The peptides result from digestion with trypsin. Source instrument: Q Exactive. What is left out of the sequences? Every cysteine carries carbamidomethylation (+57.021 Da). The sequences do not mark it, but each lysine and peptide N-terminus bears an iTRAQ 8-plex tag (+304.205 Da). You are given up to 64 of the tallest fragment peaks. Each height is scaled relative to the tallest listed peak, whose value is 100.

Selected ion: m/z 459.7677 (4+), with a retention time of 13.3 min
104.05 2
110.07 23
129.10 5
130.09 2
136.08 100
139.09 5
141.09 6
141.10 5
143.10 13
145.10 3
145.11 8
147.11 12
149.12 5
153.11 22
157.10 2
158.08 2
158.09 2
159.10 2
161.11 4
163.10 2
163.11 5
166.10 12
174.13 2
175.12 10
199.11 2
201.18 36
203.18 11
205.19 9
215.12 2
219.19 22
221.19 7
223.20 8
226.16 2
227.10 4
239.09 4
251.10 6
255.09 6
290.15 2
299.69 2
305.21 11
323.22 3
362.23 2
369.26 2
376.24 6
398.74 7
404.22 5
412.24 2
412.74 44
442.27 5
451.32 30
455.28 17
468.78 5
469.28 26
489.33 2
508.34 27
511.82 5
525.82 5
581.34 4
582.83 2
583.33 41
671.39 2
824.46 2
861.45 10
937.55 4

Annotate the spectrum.
110.07 -> imm H; 136.08 -> imm Y; 199.11 -> int PE-CO; 226.16 -> y(1)++; 227.10 -> int PE; 299.69 -> b(2)++; 305.21 -> cleaved tag; 404.22 -> b(4)-NH3++; 412.74 -> b(4)++; 442.27 -> b(1)+; 451.32 -> y(1)+; 469.28 -> b(5)++; 508.34 -> y(2)+; 525.82 -> b(6)++; 581.34 -> b(2)-NH3+; 583.33 -> b(7)++; 671.39 -> y(3)+; 824.46 -> b(4)+; 937.55 -> b(5)+

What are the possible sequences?
  HRPELIDYGK (confidence 0.99)